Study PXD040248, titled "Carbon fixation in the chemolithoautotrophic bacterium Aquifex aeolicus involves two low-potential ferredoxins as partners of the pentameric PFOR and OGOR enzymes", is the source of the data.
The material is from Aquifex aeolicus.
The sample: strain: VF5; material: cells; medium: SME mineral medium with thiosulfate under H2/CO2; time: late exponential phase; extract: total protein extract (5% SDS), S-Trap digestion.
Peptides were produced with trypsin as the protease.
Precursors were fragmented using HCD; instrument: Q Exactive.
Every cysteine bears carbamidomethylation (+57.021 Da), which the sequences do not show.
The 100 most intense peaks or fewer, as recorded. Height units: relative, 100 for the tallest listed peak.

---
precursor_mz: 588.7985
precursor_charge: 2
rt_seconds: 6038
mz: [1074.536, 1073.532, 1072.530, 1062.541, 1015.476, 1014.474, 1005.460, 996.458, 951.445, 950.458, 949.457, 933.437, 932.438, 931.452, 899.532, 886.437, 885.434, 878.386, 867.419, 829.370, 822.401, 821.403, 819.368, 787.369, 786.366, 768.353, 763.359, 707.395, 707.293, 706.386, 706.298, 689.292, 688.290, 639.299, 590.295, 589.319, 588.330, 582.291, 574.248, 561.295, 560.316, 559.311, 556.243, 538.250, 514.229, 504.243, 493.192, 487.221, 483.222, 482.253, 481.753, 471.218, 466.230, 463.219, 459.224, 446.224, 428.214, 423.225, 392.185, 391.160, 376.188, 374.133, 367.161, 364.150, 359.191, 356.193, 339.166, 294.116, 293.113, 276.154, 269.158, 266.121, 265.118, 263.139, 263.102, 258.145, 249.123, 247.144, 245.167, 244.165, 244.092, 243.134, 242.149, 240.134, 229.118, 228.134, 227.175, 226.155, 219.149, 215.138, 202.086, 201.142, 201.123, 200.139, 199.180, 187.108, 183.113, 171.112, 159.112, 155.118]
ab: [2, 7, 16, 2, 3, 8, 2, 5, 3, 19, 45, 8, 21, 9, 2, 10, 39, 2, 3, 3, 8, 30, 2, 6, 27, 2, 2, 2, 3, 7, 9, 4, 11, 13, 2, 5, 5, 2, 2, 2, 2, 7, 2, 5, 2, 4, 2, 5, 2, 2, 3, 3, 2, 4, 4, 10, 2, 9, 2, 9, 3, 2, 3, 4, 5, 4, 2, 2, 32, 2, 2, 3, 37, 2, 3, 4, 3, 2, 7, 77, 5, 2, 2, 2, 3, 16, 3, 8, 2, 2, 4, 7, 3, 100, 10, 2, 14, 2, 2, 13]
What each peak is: 244.165 [y2 +PK], 359.191 [y3 +D], 446.224 [y4 +S], 559.311 [y5 +L], 821.403 [y7 +DF], 949.457 [y8 +Q], 1062.541 [y9 +I], 228.134 [b2 +NI], 356.193 [b3 +Q], 471.218 [b4 +D], 226.155 [y2-H2O], 428.214 [y4-H2O], 931.452 [y8-H2O], 932.438 [y8-NH3], 466.230 [y8-H2O++], 339.166 [b3-NH3], 200.139 [a2], 183.113 [internal LS-H2O], 201.123 [internal LS], 242.149 [internal IQ], 244.092 [internal QD], 263.102 [internal DF], 376.188 [internal DFL], 391.160 [internal QDF], 463.219 [internal DFLS], 504.243 [internal IQDF], 201.142 [a2 isotope], 245.167 [y2 isotope], 560.316 [y5 isotope], 822.401 [y7 isotope], 933.437 [y8-NH3 isotope], 950.458 [y8 isotope]
Candidate: NIQDFLSDPK
Conf.: 99%
Next best: none close
Chemical formula: C52H81N13O18; Backbone bonds with an ion: 8 of 9; Protein's organism: Aquifex aeolicus; Observed mass: 1175.582 Da; Order not fixed by the main ion series: P9-K10
Likely interfering peptide: YEVFTDFEK, charge 2, m/z 589.27; its peaks: 276.154 [y2], 293.113 [b2], 423.225 [y3], 538.250 [y4], 639.299 [y5], 786.366 [y6], 885.434 [y7], 1014.474 [y8]